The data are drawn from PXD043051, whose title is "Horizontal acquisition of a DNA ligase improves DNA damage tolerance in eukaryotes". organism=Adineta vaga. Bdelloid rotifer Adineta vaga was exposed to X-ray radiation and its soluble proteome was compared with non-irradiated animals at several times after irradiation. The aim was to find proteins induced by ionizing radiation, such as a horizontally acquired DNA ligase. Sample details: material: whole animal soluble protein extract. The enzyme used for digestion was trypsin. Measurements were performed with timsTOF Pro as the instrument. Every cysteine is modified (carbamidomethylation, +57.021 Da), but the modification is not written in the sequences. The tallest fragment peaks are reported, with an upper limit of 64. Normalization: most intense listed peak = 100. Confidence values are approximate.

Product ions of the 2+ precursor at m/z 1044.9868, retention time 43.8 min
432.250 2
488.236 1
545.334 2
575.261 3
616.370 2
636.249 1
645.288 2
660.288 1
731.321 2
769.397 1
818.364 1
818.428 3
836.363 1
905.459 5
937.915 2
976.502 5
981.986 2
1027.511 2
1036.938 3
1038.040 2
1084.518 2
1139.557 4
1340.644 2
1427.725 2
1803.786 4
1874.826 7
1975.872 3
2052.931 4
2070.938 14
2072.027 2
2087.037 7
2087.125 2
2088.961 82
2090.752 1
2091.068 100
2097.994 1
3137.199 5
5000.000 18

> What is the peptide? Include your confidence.
ITASDSSSSNYASDSALDAVK
P(correct): 0.99

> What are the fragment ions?
y4 at 432.25; b5 at 488.24; y5 at 545.33; b6 at 575.26; y6 at 616.37; b8-18 at 731.32; b9-18 at 818.36; y8 at 818.43; b9 at 836.36; y9 at 905.46; y19^2 at 937.92; y10 at 976.50; y11 at 1139.56; y13 at 1340.64; y18 at 1803.79; y19 at 1874.83; y20 at 1975.87; precursor at 2088.96

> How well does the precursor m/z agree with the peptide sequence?
m/z (calc) = 1044.9820; error = +4.6 ppm.

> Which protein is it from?
Fibronectin type-III domain-containing protein (XAT740_LOCUS13692, A0A814HI13, Adineta ricciae), residues 1032 to 1052 (other genes whose proteins hold it: 2).

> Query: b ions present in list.
b5, b6 and b9.

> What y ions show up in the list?
y4, y5, y6, y8, y9, y10, y11, y13, y18, y19 and y20.